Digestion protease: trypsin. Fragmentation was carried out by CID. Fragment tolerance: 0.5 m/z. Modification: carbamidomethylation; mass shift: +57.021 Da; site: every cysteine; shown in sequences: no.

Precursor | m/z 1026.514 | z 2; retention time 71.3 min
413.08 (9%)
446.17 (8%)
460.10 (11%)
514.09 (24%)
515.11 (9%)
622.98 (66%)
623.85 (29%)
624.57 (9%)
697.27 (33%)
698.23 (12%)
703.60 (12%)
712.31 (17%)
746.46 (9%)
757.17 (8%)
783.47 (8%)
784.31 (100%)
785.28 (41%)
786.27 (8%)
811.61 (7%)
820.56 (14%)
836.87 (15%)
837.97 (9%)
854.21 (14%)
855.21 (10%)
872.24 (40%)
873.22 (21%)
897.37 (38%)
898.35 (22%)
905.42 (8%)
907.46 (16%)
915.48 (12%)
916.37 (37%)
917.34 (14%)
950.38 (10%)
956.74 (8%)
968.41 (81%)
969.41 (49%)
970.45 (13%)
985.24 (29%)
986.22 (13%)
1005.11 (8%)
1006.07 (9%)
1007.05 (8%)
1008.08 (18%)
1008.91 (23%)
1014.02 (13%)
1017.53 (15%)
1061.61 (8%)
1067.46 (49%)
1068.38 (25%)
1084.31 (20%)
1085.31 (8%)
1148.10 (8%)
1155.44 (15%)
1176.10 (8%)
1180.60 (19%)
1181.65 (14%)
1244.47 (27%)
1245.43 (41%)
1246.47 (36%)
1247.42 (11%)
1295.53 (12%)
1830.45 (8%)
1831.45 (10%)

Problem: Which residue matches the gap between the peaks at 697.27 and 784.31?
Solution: The gap comes to 87.04. The residue that fits is serine (S), residue mass 87.03.

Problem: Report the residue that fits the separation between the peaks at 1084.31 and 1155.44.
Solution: With a residue mass of 71.04, alanine (A) matches the gap of 71.13.

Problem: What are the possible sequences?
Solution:
* (pyro)-QMGLTDQDIVALSGGHTLGR (confidence 99%)

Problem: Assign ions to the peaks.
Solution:
  413.08 b4
  446.17 y4
  514.09 b5
  515.11 b5 M+1
  697.27 y7
  698.23 y7 M+1
  712.31 y14²⁺
  757.17 b7
  784.31 y8
  785.28 y8 M+1
  820.56 y16²⁺
  854.21 b8-H2O
  872.24 b8
  873.22 b8 M+1
  897.37 y9
  898.35 y9 M+1
  905.42 y18²⁺
  950.38 y10-H2O
  968.41 y10
  969.41 y10 M+1
  985.24 b9
  986.22 b9 M+1
  1017.53 prec-H2O²⁺
  1067.46 y11
  1068.38 y11 M+1
  1084.31 b10
  1085.31 b10 M+1
  1155.44 b11
  1180.60 y12
  1181.65 y12 M+1
  1295.53 y13

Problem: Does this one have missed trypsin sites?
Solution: Count: 0.

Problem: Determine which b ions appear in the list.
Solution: b4, b5, b7, b8, b9, b10 and b11.

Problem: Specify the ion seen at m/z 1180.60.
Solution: The ion at m/z 1180.60 is y12, corresponding to the last 12 residues (IVALSGGHTLGR), charge 1+.

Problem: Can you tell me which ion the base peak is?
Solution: You are looking at y8 at m/z 784.31, which corresponds to the last 8 residues (SGGHTLGR), charge 1+.